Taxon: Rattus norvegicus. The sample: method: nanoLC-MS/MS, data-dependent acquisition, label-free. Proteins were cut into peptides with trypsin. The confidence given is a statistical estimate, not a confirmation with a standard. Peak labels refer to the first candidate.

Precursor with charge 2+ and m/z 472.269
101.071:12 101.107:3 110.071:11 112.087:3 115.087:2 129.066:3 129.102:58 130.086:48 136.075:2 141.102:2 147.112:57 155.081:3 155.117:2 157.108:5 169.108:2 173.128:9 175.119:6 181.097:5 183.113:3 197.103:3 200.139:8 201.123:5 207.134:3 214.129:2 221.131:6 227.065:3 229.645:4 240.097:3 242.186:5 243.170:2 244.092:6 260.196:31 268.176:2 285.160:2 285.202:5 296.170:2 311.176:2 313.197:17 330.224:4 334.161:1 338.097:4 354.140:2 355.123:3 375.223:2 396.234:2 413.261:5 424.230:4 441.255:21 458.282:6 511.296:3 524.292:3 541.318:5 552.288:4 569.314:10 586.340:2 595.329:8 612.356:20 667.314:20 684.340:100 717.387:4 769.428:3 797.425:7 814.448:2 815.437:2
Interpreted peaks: [(147.11, "y1"), (260.20, "y2"), (375.22, "y3"), (214.13, "b2"), (313.20, "b3"), (441.26, "b4"), (221.13, "b4²⁺"), (569.31, "b5"), (285.16, "b5²⁺"), (684.34, "b6"), (797.43, "b7"), (129.10, "y1-H2O"), (130.09, "y1-NH3"), (242.19, "y2-H2O"), (243.17, "y2-NH3"), (197.10, "b2-NH3"), (296.17, "b3-NH3"), (424.23, "b4-NH3"), (552.29, "b5-NH3"), (667.31, "b6-NH3"), (334.16, "b6-NH3²⁺"), (285.20, "a3"), (413.26, "a4"), (541.32, "a5"), (769.43, "a7"), (244.09, "internal QD"), (101.07, "imm. Q"), (101.11, "imm. K"), (112.09, "imm. R-NH3")]
Sequence: RGVQQDLK
Estimated confidence: 99%
Formula: C39H70N14O13; Share of listed intensity explained: 75%; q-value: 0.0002; From protein: Leukemia inhibitory factor receptor (Lifr, O70535); Organism: Rattus norvegicus; Neutral mass: 942.523 Da; Residues the ladder does not order: R1-G2